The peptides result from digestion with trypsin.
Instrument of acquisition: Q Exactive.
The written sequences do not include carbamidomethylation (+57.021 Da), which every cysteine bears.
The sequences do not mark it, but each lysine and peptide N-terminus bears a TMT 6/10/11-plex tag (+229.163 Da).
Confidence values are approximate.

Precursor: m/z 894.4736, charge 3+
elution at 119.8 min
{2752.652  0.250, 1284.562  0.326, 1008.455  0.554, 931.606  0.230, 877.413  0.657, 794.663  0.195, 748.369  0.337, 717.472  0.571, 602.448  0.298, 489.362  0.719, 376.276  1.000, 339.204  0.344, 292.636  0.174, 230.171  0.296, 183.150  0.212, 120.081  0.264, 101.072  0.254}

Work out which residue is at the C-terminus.
K, that is, lysine.

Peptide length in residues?
Number of residues: 19.

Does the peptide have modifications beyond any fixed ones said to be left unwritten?
No, nothing to report.

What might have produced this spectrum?
  QSSTDEMFEPLQQTIDLLK (0.99)

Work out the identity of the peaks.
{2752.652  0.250 unassigned, 1284.562  0.326 b9, 1008.455  0.554 b7, 931.606  0.230 y6, 877.413  0.657 b6, 794.663  0.195 unassigned, 748.369  0.337 b5, 717.472  0.571 y4, 602.448  0.298 y3, 489.362  0.719 y2, 376.276  1.000 y1, 339.204  0.344 internal PLQ, 292.636  0.174 unassigned, 230.171  0.296 cleaved tag, 183.150  0.212 unassigned, 120.081  0.264 imm(F), 101.072  0.254 imm(Q)}